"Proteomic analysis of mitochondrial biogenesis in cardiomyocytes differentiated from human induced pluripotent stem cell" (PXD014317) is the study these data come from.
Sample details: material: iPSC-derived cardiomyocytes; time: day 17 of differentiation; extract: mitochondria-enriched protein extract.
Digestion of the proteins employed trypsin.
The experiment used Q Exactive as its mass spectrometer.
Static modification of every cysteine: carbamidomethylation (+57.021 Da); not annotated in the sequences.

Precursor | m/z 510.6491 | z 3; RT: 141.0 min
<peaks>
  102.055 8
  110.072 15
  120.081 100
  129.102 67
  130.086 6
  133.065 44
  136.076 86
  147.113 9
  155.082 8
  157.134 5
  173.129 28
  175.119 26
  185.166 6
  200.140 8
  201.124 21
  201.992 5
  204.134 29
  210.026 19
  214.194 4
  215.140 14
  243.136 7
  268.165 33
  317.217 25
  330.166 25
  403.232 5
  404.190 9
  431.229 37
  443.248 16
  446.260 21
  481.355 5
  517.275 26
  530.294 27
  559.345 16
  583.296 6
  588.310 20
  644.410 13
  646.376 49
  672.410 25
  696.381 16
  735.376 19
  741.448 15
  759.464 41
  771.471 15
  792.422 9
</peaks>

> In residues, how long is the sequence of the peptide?
Number of residues: 14.

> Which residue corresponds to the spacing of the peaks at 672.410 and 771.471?
Between the peaks lies a gap of 99.061, matching valine (V), for which the residue mass is 99.068.

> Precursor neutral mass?
Using (m/z − 1.00728) × 3, the mass is 1528.925 Da.

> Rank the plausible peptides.
  KIPGIYVLSLEIGK - firm

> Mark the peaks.
102.055,Imm-E
129.102,y1-H2O
130.086,y1-NH3
136.076,Imm-Y
147.113,y1
204.134,y2
214.194,a2
268.165,IPG internal
317.217,y3
330.166,SLE internal
431.229,PGIY internal
443.248,LSLE internal
446.260,y4
530.294,PGIYV internal
559.345,y5
644.410,a6
646.376,y6
672.410,b6
741.448,y7-H2O
759.464,y7
771.471,b7